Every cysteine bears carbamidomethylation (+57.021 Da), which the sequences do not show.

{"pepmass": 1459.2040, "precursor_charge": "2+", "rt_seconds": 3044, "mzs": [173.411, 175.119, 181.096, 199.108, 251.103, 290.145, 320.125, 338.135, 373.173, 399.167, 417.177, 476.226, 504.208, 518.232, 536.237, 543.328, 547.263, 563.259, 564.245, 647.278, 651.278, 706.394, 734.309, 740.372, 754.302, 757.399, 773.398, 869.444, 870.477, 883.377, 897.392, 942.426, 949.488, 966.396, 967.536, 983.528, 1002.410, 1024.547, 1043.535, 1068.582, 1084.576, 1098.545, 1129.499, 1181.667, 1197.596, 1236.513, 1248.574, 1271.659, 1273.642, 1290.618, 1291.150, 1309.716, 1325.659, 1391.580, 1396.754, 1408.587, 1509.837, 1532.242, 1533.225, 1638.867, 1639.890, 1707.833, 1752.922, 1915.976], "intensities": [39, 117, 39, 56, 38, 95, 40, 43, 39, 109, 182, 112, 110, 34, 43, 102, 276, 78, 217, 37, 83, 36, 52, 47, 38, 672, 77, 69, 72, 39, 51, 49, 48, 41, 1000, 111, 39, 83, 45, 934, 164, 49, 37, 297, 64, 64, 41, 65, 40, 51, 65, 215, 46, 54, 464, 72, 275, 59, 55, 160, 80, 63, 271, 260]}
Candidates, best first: {"SYSPTW[Dioxidation]FTYNELSQITPLPIAWDR": 0.90}
PTMs: dioxidation on W6 | Calculated monoisotopic mass: 2916.3970 Da | Error: -1.2 ppm | Explained intensity: 76% | Cleavages seen: 19 of 23 | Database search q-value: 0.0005 | Protein match: Periplasmic oligopeptide-binding protein (oppA, A0A0D8FXN5) | Location: 191-214 | Precursor neutral mass: 2916.393 Da | Order not shown by the fragments: S1-Y2, P4-T5, F7-T8, P19-I20
Fragment assignments:
* 175.119 = y1
* 181.096 = PT-H2O internal
* 199.108 = PT internal
* 251.103 = b2
* 290.145 = y2
* 320.125 = b3-H2O
* 338.135 = b3
* 417.177 = b4-H2O
* 476.226 = y3
* 504.208 = SPTW[Dioxidation] internal
* 518.232 = b5-H2O
* 536.237 = b5
* 547.263 = y4
* 564.245 = PTW[Dioxidation]F internal
* 740.372 = y6-NH3
* 754.302 = b6
* 757.399 = y6
* 870.477 = y7
* 949.488 = y16-H2O++
* 967.536 = y8
* 1002.410 = b8
* 1068.582 = y9
* 1181.667 = y10
* 1290.618 = y21++
* 1309.716 = y11
* 1325.659 = y22-NH3++
* 1396.754 = y12
* 1408.587 = b11
* 1509.837 = y13
* 1638.867 = y14
* 1752.922 = y15
* 1915.976 = y16

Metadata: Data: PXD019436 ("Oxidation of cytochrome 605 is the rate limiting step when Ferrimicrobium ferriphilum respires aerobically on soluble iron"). Origin (species): Ferrimicrobium acidiphilum DSM 19497. Recorded for this sample: strain: DSM 19497; material: cells. The enzyme used for digestion was trypsin. These are HCD spectra acquired on Orbitrap Fusion.